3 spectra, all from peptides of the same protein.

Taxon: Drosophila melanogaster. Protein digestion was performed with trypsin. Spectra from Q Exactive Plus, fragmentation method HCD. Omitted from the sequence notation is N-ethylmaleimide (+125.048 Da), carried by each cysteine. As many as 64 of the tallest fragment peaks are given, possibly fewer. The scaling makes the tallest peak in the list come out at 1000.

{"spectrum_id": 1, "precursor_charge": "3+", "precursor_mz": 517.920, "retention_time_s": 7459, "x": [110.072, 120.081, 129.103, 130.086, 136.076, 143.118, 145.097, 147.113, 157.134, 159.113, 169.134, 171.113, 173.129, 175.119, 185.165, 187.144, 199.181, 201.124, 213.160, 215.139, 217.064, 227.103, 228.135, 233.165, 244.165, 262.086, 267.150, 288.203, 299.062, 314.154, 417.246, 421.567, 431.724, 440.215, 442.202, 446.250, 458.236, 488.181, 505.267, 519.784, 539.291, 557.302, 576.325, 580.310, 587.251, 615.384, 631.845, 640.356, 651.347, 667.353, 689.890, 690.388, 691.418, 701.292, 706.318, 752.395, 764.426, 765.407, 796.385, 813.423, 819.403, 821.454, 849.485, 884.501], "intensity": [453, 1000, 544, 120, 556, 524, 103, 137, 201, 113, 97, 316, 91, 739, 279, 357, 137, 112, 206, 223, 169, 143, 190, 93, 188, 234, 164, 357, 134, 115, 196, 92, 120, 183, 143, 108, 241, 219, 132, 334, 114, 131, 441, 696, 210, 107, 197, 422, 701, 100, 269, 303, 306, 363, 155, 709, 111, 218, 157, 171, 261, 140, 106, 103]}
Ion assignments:
136.076,Y immonium
175.119,y1
262.086,b2
288.203,y2
417.246,y3
440.215,int(NPEV)
488.181,b4
580.310,y4
587.251,b5
651.347,y5
701.292,b6
752.395,y6
Candidate: M[+15.9949]NPEVNVTAYELR (99%)

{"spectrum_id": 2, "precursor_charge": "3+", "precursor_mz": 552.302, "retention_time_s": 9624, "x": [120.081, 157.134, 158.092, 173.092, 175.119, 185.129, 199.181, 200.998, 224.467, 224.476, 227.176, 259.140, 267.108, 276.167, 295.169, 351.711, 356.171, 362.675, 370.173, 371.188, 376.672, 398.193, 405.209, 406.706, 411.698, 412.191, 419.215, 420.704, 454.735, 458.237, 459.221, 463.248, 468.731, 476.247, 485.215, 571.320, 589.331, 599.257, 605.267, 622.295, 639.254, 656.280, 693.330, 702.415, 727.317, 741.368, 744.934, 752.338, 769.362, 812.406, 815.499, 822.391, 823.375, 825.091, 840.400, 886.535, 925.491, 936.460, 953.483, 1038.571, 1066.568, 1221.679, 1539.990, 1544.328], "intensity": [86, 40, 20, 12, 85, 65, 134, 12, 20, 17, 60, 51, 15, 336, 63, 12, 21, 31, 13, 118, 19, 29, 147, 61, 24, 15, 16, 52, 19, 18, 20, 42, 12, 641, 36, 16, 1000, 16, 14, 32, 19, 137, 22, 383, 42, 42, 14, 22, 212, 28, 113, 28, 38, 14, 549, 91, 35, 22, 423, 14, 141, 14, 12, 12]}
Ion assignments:
120.081,F immonium
157.134,int(IA-CO)
158.092,y1-NH3
175.119,y1
185.129,int(IA)
199.181,int(LI-CO)
227.176,int(LI)
259.140,y2-NH3
267.108,int(HE)
276.167,y2
295.169,y5(2+)
351.711,y6(2+)
356.171,b3
376.672,b7-NH3(2+)
405.209,y3
411.698,b8-H2O(2+)
412.191,b8-NH3(2+)
420.704,b8(2+)
458.237,y4-H2O
459.221,y4-NH3
468.731,b9-NH3(2+)
476.247,y4
485.215,b4
571.320,y5-H2O
589.331,y5
599.257,b5
639.254,b6-NH3
656.280,b6
702.415,y6
741.368,a7
752.338,b7-NH3
769.362,b7
812.406,a8
815.499,y7
822.391,b8-H2O
823.375,b8-NH3
840.400,b8
886.535,y8
925.491,a9
936.460,b9-NH3
953.483,b9
1038.571,a10
1066.568,b10
Candidate: FAHENGIALIIAETR (99%)

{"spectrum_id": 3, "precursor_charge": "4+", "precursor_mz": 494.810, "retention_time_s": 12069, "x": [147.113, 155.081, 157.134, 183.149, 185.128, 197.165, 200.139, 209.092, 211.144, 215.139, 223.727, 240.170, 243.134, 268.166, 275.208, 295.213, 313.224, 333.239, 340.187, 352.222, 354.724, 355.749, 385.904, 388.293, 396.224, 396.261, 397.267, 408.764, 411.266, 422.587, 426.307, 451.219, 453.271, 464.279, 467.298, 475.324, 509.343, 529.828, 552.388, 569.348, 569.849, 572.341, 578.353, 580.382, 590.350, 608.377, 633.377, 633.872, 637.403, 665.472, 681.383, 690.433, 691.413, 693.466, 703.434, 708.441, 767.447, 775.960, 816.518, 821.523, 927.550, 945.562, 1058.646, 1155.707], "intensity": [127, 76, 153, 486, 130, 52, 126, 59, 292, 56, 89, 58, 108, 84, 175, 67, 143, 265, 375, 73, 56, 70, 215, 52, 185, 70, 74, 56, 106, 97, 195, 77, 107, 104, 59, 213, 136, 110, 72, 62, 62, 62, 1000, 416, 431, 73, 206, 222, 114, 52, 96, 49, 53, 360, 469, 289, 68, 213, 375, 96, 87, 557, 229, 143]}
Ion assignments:
147.113,y1
155.081,int(PG)
157.134,a2
183.149,int(LP-CO)
185.128,b2
200.139,int(AK)
211.144,int(LP)
215.139,int(LE-CO)
243.134,int(LE)
268.166,int(LPG)
275.208,y2
295.213,b3-H2O
313.224,b3
340.187,int(PLE)
352.222,y6(2+)
385.904,y10(3+)
388.293,y3
396.224,int(PGIQ)
396.261,int(KLPG)
408.764,y7(2+)
411.266,b8(2+)
426.307,b4
453.271,int(PLEI)
464.279,y8-H2O(2+)
475.324,y4
529.828,y9(2+)
552.388,a6
569.348,y10-H2O(2+)
569.849,y10-H2O(2+) 13C
572.341,y5-H2O
578.353,y10(2+)
580.382,b6
590.350,y5
633.377,y11-H2O(2+)
633.872,y11-NH3(2+)
637.403,b12(2+)
665.472,a7
681.383,int(PLEILD)
693.466,b7
703.434,y6
767.447,y14-NH3(2+)
775.960,y14(2+)
816.518,y7
821.523,b8
927.550,y8-H2O
945.562,y8
1058.646,y9
1155.707,y10
Candidate: IAKLPGIQPLEILDSIKK (99%)

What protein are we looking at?
E1 ubiquitin-activating enzyme (Uba1, Q8T0L3).

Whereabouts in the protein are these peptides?
FAHENGIALIIAETR (323-337), MNPEVNVTAYELR (674-686), IAKLPGIQPLEILDSIKK (811-828).

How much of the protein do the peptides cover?
4%, that is 46 of 1191 residues.